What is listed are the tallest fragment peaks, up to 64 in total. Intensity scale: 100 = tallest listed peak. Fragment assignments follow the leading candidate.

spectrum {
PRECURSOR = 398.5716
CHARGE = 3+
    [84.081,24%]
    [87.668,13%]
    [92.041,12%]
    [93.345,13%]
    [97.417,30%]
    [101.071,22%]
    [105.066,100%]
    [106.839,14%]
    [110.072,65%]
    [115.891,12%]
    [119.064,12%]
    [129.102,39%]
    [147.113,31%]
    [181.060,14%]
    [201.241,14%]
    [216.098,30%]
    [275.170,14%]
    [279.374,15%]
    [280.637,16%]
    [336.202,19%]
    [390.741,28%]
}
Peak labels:
84.081	imm K-NH3
101.071	imm Q
110.072	imm H
129.102	y1-H2O
147.113	y1
216.098	b2
275.170	y2
336.202	int VVH
390.741	y7++
Best hit: SQVVHVGIVQK (probable)
Modified residues: none | Matched intensity: 51% | Backbone bonds with an ion: 4 of 10 | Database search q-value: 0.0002 | Observed mass: 1192.693 Da | Residues the ladder does not order: S1-Q2, H5-V9

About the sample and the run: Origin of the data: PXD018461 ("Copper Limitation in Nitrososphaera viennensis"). The material is from Nitrososphaera viennensis EN76. Experimental condition: strain: EN76; material: cells; treatment: copper limitation (TETA chelator); time: 13 days; extract: TRIzol protein extract. The peptides come from proteins digested with trypsin. Spectra were acquired on Q Exactive Plus. Where isotope peaks gave a fragment's charge, it was converted to its singly charged m/z.